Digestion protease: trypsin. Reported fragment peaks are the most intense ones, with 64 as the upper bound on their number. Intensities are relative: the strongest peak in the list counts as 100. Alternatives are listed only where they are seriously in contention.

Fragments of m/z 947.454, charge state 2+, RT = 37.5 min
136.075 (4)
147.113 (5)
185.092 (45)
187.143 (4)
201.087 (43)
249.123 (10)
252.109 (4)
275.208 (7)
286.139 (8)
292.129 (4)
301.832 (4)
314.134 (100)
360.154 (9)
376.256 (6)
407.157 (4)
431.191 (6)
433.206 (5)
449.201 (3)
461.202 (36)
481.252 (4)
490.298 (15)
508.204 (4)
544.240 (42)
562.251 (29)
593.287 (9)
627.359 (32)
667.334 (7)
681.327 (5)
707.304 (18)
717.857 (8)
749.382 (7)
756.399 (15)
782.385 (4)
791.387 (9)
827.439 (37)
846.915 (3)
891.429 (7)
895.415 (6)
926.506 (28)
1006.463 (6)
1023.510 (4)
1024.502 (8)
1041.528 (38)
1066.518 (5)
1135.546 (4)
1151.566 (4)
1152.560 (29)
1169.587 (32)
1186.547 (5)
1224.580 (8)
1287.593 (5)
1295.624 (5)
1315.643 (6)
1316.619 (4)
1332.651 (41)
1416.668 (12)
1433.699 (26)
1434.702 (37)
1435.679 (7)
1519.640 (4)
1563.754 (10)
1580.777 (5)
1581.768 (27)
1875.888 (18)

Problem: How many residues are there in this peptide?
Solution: 16 residues.

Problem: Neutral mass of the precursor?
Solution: 1892.893 Da, i.e. (m/z − 1.00728) × 2.

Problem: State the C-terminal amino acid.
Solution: That is lysine (K).

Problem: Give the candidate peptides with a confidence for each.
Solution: [Acetyl]-AAEFTYQDVAEHNTKK
How sure: high
Alternatives: nothing close

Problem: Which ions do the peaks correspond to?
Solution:
ion	m/z
b3+	314.134
b2+	185.092
int AE	201.087
b5-H2O+	544.240
y11+	1332.651
y9+	1041.528
y12+ M+1	1434.702
y7+	827.439
b4+	461.202
y10+	1169.587
y5+	627.359
y10-NH3+	1152.560
b5+	562.251
y8+	926.506
y12+	1433.699
b6-H2O+	707.304
y4+	490.298
y6+	756.399
y12-NH3+	1416.668
y13-NH3+	1563.754
int FT	249.123
a3+	286.139
y9-NH3+	1024.502
y2+	275.208
y3+	376.256
y13+	1580.777
a4+	433.206
y1+	147.113
int HN	252.109
Imm-Y	136.075
int YQD	407.157
int TYQD	508.204
int HNTK	481.252
int YQ	292.129
int AEFT	449.201

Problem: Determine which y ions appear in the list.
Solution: y1, y2, y3, y4, y5, y6, y7, y8, y9, y10, y11, y12 and y13.

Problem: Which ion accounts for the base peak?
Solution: m/z: 314.134 | Ion: b3+ | Description: the first 3 residues (AAE), charge 1+

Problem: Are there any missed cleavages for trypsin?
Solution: The chain stayed uncut after K15, which makes 1.

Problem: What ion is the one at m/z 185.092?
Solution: Peak at m/z 185.092, assigned b2+: the first 2 residues (AA), charge 1+.